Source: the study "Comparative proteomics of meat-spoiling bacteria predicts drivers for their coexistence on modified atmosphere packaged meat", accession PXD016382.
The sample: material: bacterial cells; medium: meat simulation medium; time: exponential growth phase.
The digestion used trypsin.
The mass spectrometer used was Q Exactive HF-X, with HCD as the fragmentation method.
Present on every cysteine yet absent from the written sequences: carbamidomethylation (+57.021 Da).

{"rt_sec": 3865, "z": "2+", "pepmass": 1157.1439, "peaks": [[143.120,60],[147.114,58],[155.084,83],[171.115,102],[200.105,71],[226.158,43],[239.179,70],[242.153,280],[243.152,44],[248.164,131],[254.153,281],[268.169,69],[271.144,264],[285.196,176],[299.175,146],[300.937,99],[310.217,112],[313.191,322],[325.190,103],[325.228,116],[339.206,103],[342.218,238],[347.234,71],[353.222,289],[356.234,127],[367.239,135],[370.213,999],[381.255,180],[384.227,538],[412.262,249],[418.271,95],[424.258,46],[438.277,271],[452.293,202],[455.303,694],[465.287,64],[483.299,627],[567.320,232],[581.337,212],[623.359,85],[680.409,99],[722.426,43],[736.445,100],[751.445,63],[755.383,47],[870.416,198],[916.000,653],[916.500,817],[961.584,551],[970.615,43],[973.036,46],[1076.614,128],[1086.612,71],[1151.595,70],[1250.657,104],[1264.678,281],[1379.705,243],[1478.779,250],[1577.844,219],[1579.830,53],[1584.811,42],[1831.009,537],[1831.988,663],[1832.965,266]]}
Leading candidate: AVAAGIPGVVVDGMDPLAVYAVTK
Assignment confidence: 99%
Modifications: none; Bond coverage: 18 of 23; Source protein: Pyruvate dehydrogenase E1 component subunit alpha (pdhA, A0AAW9K911); Residues: 225-248
Matched peaks: 370.213 = b(5); 916.500 = y(18)(2+) M+1; 455.303 = a(6); 916.000 = y(18)(2+); 483.299 = b(6); 961.584 = y(9); 313.191 = b(4); 353.222 = internal-PGVV; 254.153 = internal-PGV; 1264.678 = y(12); 242.153 = b(3); 1478.779 = y(14); 1379.705 = y(13); 342.218 = a(5); 567.320 = internal-PGVVVD; 1577.844 = y(15); 581.337 = y(5); 452.293 = internal-PGVVV; 381.255 = internal-PLAV; 285.196 = a(4); 299.175 = internal-VAAG; 367.239 = internal-IPGV; 248.164 = y(2); 1076.614 = y(10); 325.190 = internal-GIPG; 339.206 = internal-AGIP; 171.115 = b(2); 736.445 = b(9); 680.409 = y(6); 418.271 = y(4); 155.084 = internal-PG; 347.234 = y(3); 200.105 = internal-AAG; 268.169 = internal-GIP; 465.287 = b(6)-H2O; 751.445 = y(7); 143.120 = a(2); 147.114 = y(1)